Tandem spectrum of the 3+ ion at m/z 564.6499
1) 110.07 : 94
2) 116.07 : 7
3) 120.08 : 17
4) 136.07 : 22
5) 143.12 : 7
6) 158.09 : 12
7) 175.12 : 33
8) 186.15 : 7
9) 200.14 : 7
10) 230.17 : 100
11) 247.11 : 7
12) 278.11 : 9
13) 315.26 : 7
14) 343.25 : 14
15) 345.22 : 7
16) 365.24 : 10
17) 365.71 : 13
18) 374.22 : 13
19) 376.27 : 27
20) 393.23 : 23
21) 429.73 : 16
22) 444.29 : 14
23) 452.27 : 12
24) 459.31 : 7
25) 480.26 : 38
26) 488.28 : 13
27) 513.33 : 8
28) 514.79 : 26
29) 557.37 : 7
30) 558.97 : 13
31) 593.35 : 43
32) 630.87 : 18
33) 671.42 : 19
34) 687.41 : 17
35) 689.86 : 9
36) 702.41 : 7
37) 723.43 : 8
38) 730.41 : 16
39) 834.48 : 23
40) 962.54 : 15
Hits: {"(+229.16)-YSLHQYNIVGLR": "99%"}
Mods: a TMT 6/10/11-plex tag on the N-terminus | Molecular formula: C75[13C]4H123N20[15N]O20 | From protein: Methylcrotonoyl-CoA carboxylase subunit alpha, mitochondrial (Mccc1, Q5I0C3) | Order not shown by the fragments: G10-L11
Annotation: 175.12 y1 | 345.22 y3 | 444.29 y4 | 557.37 y5 | 671.42 y6 | 834.48 y7 | 962.54 y8 | 393.23 b1 | 480.26 b2 | 593.35 b3 | 730.41 b4 | 365.71 b4²⁺ | 429.73 b5²⁺ | 158.09 y1-NH3 | 365.24 a1 | 452.27 a2 | 702.41 a4 | 558.97 p-NH3³⁺ | 278.11 internal YN | 110.07 immonium H | 136.07 immonium Y | 230.17 intact tag

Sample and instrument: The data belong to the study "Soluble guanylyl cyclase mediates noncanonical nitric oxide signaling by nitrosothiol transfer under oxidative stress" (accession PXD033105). Species in the dataset: Mus musculus and Rattus norvegicus. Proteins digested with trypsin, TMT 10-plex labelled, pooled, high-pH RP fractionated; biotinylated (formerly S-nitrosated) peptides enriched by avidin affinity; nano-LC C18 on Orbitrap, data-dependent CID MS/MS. The digesting enzyme was trypsin. Spectra were acquired on Q Exactive HF.